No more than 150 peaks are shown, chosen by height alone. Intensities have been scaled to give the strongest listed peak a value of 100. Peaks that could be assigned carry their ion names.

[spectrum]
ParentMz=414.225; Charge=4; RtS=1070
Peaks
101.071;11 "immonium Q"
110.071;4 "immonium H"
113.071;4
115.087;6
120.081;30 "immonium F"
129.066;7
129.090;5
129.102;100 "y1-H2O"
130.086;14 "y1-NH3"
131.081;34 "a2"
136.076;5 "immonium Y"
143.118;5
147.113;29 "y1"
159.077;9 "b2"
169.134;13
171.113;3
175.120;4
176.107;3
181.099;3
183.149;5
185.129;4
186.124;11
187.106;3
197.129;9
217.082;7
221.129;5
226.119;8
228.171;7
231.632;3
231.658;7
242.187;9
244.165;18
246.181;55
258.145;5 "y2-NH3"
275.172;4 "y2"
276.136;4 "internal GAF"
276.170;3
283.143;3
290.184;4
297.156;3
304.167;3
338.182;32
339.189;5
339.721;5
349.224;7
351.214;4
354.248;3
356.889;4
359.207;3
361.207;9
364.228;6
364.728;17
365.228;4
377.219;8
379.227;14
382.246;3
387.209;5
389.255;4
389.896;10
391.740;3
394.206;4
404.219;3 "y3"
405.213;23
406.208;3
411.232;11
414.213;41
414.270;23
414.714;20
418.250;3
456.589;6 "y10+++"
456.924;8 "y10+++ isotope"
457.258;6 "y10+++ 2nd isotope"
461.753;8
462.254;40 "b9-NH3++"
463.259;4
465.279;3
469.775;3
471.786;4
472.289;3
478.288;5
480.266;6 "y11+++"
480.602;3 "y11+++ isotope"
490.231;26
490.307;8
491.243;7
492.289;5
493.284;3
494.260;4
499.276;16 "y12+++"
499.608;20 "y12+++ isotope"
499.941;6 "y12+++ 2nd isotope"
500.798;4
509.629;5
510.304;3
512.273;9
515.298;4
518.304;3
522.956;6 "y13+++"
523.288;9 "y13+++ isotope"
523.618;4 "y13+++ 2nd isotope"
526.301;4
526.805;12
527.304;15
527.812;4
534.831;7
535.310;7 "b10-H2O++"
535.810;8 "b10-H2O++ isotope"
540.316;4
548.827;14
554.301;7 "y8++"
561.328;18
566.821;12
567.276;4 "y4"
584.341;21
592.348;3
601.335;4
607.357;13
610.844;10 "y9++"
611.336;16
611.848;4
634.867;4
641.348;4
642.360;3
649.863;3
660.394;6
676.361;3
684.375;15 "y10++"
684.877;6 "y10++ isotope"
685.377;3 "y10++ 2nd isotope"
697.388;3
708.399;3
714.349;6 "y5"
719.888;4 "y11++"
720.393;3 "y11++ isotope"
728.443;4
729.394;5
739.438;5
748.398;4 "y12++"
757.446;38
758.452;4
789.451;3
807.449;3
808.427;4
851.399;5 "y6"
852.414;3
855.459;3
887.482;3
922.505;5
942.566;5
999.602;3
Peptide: SAGAFLKKHFYEQK [0.99]
Mods: none
Formula: C78H116N20O20
Intensity explained: 35%
Source protein: Inositol-1-monophosphatase (Amuc_1242, B2URI2)
Position in protein: 16-29
Organism: Akkermansia muciniphila
Observed mass: 1652.871 Da
Order not shown by the fragments: none
Probably co-isolated: IKFTPQGKPVVTDVK (4+, m/z 415.00): 242.187 is b2, 246.181 is y2, 361.207 is y3, 389.255 is b3, 561.328 is y5, 660.394 is y6, 757.446 is y7, 942.566 is y9

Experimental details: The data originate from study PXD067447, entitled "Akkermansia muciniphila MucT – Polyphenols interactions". Sampled organism(s): Akkermansia muciniphila ATCC BAA-835. Sample conditions: strain: MucT (ATCC BAA-835); material: cells; medium: basal medium; treatment: vehicle control; time: 12 h. Protease for the digest: trypsin. Instrument: Orbitrap Exploris 480, HCD.